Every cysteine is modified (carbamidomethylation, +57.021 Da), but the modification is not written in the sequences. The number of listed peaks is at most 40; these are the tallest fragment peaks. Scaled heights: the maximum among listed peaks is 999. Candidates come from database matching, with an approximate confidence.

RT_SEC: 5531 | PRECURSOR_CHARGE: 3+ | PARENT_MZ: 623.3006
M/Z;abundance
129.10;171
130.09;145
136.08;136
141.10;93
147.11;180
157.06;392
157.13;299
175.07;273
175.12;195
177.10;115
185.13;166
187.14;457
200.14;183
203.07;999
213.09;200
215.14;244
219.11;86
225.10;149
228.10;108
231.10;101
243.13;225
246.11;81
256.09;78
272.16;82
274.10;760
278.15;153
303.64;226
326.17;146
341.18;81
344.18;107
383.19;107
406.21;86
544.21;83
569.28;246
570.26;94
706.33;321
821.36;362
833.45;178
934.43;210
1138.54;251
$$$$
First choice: SDALETLGFLN(deam)HYQMK (confidence 99%)
Modified residues: deamidation on N11; Precursor error: -1.2 ppm; Share of listed intensity explained: 74%; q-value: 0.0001; Protein: Heterogeneous nuclear ribonucleoprotein L (HNRNPL, P14866); Protein positions: 553-568; Species: Homo sapiens
Assigned peaks: {"147.11": "y1", "278.15": "y2", "406.21": "y3", "569.28": "y4", "706.33": "y5", "821.36": "y6", "1138.54": "y9", "203.07": "b2", "274.10": "b3", "129.10": "y1-H2O", "130.09": "y1-NH3", "256.09": "b3-H2O", "175.07": "a2", "246.11": "a3", "157.13": "AL-CO internal", "185.13": "AL internal", "187.14": "TL-CO internal", "213.09": "ET-H2O internal", "215.14": "TL internal", "231.10": "ET internal", "243.13": "LE internal", "272.16": "TLG internal", "326.17": "LET-H2O internal", "344.18": "LET internal", "544.21": "N(deam)HYQ internal", "136.08": "imm(Y)"}

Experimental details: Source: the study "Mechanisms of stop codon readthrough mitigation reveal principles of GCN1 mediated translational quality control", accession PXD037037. The study covers Caenorhabditis elegans and Homo sapiens. Protease used: trypsin. Spectra from Q Exactive HF, fragmentation method HCD.